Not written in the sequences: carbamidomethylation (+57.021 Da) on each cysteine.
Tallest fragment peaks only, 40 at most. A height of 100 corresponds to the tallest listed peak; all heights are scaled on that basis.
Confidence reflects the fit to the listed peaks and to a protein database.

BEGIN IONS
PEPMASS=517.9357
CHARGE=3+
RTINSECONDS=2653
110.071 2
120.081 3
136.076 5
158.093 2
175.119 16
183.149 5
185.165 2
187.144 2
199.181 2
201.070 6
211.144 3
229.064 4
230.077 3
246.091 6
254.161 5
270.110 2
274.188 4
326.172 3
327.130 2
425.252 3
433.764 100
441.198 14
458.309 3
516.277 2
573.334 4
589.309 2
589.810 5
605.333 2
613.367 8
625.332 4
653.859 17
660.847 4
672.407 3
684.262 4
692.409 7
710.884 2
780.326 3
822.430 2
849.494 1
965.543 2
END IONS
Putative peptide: MNPLDDPRPLLDR (almost certain, 99%)
PTMs: none
Formula: C66H110N20O21S
Theoretical neutral mass: 1550.7875 Da
Share of listed intensity explained: 75%
Protein: Mycothiol-dependent maleylpyruvate isomerase metal-binding domain-containing protein (FRAAL5554, Q0REC3)
Location: 1-13
Protein's organism: Frankia alni
Order not shown by the fragments: L4-D6, P7-R8, P9-D12
Fragment annotation: 158.093 -> y1-NH3+, 175.119 -> y1+, 183.149 -> int. PL-CO, 211.144 -> int. PL, 229.064 -> b2-NH3+, 246.091 -> b2+, 254.161 -> int. PR, 326.172 -> int. PLD, 425.252 -> y7-NH3++, 433.764 -> y7++, 441.198 -> int. PLDD, 605.333 -> y10++, 613.367 -> y5+, 653.859 -> y11++, 692.409 -> int. PRPLLD, 710.884 -> y12++, 849.494 -> y7-NH3+
Likely also present: AAGHDAEQVVDALVR/3 at m/z 517.60, with 274.188 -> y2+, 458.309 -> y4+, 573.334 -> y5+, 672.407 -> y6+, 780.326 -> b8+

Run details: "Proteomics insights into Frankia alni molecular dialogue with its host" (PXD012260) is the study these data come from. Taxon: Frankia alni ACN14a. Sample conditions: strain: ACN14a. For digestion, trypsin was used. Measured on Q Exactive.